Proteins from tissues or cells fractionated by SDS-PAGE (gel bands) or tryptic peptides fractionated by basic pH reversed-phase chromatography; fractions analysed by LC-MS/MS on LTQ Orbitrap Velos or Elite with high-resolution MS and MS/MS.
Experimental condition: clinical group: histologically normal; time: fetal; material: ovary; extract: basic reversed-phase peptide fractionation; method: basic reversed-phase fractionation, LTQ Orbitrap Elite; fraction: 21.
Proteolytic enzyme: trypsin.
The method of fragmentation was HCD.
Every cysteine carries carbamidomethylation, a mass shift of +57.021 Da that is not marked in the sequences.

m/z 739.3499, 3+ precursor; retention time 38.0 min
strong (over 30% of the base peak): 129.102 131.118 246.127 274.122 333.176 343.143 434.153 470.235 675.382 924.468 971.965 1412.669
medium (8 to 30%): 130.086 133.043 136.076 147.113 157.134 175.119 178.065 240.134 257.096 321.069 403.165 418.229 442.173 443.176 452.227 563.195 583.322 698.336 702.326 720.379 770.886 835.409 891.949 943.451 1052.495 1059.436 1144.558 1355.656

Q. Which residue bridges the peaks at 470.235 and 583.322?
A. The residue mass of leucine or isoleucine (L/I) is 113.084, which matches the gap of 113.087.

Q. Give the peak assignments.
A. y1-18 129.102; y1-17 130.086; C(cam) immonium 133.043; Y immonium 136.076; y1 147.113; a2 246.127; b2 274.122; int CC 321.069; y3 333.176; int CLE 403.165; b3 434.153; y4-18 452.227; y4 470.235; int CCLE 563.195; y5 583.322; y6 720.379; y14^2 770.886; y15^2 835.409; y16^2 891.949; y8 924.468; y17^2 971.965; y10 1144.558; y12 1355.656; y13 1412.669

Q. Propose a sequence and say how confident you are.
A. LCCLEKGPNGYGFHLHGEK - 99%

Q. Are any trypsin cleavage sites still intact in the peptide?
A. Missed sites: 1, after K6.

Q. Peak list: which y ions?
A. y1, y3, y4, y5, y6, y8, y10, y12, y13, y14, y15, y16 and y17.

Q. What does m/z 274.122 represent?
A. m/z: 274.122 | Ion: b2 | Description: the first 2 residues (LC), charge 1+

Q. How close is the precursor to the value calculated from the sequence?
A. The theoretical value, m/z 739.3507, yields a relative error of -1.1 ppm.